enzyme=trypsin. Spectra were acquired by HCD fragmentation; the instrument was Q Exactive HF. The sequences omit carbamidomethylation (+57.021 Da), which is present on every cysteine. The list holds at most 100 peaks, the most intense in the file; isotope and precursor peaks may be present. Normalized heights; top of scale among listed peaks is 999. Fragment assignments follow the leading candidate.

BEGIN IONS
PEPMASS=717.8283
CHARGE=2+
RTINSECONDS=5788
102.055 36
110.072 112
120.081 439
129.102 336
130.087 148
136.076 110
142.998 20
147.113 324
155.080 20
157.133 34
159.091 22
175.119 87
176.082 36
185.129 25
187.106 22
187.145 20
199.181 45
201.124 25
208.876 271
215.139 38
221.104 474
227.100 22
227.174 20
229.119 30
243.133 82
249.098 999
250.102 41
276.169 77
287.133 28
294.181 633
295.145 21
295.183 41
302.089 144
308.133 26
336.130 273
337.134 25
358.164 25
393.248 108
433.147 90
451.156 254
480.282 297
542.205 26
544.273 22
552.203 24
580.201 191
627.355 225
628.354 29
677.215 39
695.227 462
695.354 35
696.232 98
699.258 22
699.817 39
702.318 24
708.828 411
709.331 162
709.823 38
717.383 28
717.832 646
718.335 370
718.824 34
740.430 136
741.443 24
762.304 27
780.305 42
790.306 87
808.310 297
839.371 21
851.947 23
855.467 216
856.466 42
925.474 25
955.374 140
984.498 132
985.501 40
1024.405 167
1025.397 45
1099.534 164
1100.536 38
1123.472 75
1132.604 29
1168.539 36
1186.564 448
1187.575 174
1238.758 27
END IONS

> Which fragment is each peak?
ion	m/z
immonium E	102.055
immonium H	110.072
immonium F	120.081
y1-18	129.102
y1-17	130.087
y1	147.113
int SV	187.106
int DI-28	201.124
a2	221.104
int DI	229.119
b2	249.098
b2 isotope	250.102
y2-18	276.169
y2	294.181
y2 isotope	295.183
a3	308.133
b3	336.130
b3 isotope	337.134
int EDI	358.164
y3	393.248
b4-18	433.147
b4	451.156
y4	480.282
a5	552.203
b5	580.201
y5	627.355
y5 isotope	628.354
b6-18	677.215
b6	695.227
b6 isotope	696.232
prec-18(2+)	708.828
prec-18(2+) isotope	709.331
prec(2+)	717.832
prec(2+) isotope	718.335
y6	740.430
b7-18	790.306
b7	808.310
y7	855.467
y7 isotope	856.466
b8	955.374
y8	984.498
y8 isotope	985.501
b9-18	1024.405
y9	1099.534
y9 isotope	1100.536
b10-18	1123.472
y10-18	1168.539
y10	1186.564
y10 isotope	1187.575

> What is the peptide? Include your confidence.
1. (-17.03)-QHSDEDIFSVFK [0.99]

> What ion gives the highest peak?
m/z 249.098 is assigned as b2, that is, the first 2 residues (QH), charge 1+.

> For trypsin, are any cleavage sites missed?
The peptide contains none.